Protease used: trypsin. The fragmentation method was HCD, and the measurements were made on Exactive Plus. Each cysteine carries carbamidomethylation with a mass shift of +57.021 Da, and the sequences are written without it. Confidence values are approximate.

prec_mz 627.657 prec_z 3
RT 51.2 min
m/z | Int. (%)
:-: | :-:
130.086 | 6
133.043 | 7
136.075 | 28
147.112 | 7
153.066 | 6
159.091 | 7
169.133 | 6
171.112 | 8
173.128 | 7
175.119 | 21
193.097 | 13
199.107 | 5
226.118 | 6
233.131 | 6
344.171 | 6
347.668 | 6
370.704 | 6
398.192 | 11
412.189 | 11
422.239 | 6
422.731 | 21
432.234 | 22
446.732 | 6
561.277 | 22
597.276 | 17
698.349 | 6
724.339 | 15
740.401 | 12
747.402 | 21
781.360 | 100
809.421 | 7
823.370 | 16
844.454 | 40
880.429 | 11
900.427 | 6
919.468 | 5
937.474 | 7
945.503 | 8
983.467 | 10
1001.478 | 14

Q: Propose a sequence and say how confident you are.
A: TPFHNPEITPPQVFEK
How sure: 0.99

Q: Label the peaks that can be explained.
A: y1 at 147.11; y6 at 747.40; y7 at 844.45; y7++ at 422.73; y8 at 945.50; b2 at 199.11; b5 at 597.28; b6++ at 347.67; b7 at 823.37; b7++ at 412.19; y1-NH3 at 130.09; a2 at 171.11; internal PPQV at 422.24; internal PPQVFE at 698.35

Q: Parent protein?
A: Short-chain dehydrogenase/reductase SDR (Moth_0426, Q2RLD2), residues 193 to 208.

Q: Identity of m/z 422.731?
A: Identity of m/z 422.731: y7++ - the last 7 residues (PPQVFEK), charge 2+.